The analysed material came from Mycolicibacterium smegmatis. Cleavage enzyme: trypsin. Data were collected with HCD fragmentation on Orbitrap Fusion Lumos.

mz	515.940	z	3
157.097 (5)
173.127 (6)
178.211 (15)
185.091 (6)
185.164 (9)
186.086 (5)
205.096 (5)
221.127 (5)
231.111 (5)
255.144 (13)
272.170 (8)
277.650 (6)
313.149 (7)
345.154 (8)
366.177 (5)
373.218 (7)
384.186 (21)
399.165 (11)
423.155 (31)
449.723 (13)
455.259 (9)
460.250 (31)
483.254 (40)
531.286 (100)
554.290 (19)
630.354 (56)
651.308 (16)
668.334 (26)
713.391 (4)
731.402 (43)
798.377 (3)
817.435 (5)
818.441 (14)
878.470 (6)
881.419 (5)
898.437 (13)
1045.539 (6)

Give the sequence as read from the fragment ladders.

Precursor at m/z 515.940 and 3+, hence neutral mass 1544.798 Da.

y series, read from the C-terminus, beginning at water plus a proton (19.018):
y2 272.170: +253.152 = a gap (could be P + R, in either order)
y3 373.218: +101.048 = T
y4 460.250: +87.032 = S
y5 531.286: +71.036 = A
y6 630.354: +99.068 = V
y7 731.402: +101.048 = T
y8 878.470: +147.068 = F
Remaining mass between the last y ion and MH+: 667.34 = an unassigned stretch

The b ions, taken from the N-terminus, build up from a proton (1.007):
b2 185.091: +184.084 = a gap (could be P + S, in either order)
b? 313.149: +128.058 = a gap (could be Q, or A + G, in either order)
b? 384.186: +71.037 = A
b? 483.254: +99.068 = V
b? 554.290: +71.036 = A
b? 668.334: +114.044 = N

Sequence with mass gaps: <gap 184.084><gap 128.058>AVANFTVAST<gap 253.152>.

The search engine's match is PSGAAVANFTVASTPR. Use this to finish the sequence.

184.084: PS, 184.085 by calculation
128.058: GA, 128.059 by calculation
253.152: PR, 253.154 by calculation
The whole peptide comes to 1544.795 Da, against 1544.798 measured.

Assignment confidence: 0.99
Explained peaks: {"a2": 157.10, "b2": 185.09, "internal AN": 186.09, "y2-17": 255.14, "y2": 272.17, "b4": 313.15, "b5-18": 366.18, "y3": 373.22, "b5": 384.19, "a6": 455.26, "y4": 460.25, "b6": 483.25, "y5": 531.29, "b7": 554.29, "y6": 630.35, "b8-17": 651.31, "b8": 668.33, "y7-18": 713.39, "y7": 731.40, "b9-17": 798.38, "y8": 878.47, "b10-18": 898.44, "y10-18": 1045.54}